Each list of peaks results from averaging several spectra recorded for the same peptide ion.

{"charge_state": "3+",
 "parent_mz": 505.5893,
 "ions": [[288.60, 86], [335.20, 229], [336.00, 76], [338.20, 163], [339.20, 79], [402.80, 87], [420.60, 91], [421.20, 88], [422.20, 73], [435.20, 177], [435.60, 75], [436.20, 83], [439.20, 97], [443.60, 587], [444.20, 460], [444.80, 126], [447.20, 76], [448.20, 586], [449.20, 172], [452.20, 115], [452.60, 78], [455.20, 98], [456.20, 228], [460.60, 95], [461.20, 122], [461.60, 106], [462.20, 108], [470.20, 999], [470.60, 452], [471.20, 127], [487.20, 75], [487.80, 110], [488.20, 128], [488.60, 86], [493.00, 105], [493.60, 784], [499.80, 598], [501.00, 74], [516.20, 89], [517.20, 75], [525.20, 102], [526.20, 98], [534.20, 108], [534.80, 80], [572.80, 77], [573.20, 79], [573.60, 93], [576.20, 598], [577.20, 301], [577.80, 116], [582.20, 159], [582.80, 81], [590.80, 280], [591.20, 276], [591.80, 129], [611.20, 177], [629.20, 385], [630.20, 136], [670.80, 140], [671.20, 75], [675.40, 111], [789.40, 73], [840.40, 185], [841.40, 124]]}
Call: HFVASSPNVQLC[Carbamidomethyl]R
Match probability: 0.99
Modified residues: carbamidomethylation on C12
Molecular formula: C65H103N21O19S
Calculated mass: 1513.7460 Da
Explained peaks: 335.20 is y2, 420.60 is b8²⁺, 443.60 is y7²⁺, 448.20 is y3, 449.20 is y3+i, 455.20 is b4, 470.20 is b9²⁺, 487.20 is y8²⁺, 499.80 is p-H2O³⁺, 534.20 is b10²⁺, 576.20 is y4, 577.20 is y4+i, 590.80 is b11²⁺, 629.20 is b6, 630.20 is b6+i, 670.80 is b12²⁺, 675.40 is y5, 789.40 is y6, 840.40 is b8, 841.40 is b8+i

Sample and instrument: Organism of origin: Danio rerio. How were the ions fragmented? By CID. Fragments were measured at unit resolution, so match them within 0.5 m/z.